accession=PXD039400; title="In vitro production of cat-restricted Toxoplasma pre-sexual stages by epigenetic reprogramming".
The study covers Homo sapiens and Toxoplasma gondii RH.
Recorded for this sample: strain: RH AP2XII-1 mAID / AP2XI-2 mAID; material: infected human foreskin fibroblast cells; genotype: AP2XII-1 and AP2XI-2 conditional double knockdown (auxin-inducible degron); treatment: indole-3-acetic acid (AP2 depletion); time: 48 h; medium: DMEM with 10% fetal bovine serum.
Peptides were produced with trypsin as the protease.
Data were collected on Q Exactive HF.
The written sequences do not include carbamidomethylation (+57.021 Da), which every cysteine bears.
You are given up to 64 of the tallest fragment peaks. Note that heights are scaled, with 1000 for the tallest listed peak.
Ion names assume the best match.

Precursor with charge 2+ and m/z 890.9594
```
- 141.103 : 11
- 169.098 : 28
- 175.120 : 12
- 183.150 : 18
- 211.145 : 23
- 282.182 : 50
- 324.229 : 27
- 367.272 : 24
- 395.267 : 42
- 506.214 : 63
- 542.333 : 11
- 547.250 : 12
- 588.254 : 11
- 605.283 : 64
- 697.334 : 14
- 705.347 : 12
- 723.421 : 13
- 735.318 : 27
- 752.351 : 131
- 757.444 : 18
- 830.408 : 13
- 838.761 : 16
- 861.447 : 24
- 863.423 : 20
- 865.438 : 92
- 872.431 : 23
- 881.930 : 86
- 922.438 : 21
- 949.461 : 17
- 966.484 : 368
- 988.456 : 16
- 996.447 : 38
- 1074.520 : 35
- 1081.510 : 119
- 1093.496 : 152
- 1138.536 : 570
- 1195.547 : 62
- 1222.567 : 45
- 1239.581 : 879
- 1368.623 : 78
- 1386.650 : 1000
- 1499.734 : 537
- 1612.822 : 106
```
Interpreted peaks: y1+ at 175.120, y5+ at 506.214, y6+ at 605.283, y7+ at 752.351, y8+ at 865.438, y9+ at 966.484, y10+ at 1081.510, y11+ at 1138.536, y12+ at 1239.581, y13+ at 1386.650, y14+ at 1499.734, y15+ at 1612.822, b2+ at 169.098, b3+ at 282.182, b4+ at 395.267, b5+ at 542.333, y6-NH3+ at 588.254, y7-NH3+ at 735.318, y9-NH3+ at 949.461, y12-NH3+ at 1222.567, a2+ at 141.103, a4+ at 367.272, internal-PI-CO at 183.150, internal-PI at 211.145, internal-PIL at 324.229
Candidates, best first:
1. APILFTGDTLFVGGCGR (99%)
Monoisotopic mass: 1779.8978 Da; Intensity explained: 87%; Bonds covered: 12 of 16; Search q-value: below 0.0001; Residues whose order the peaks leave open: A1-P2, G13-G16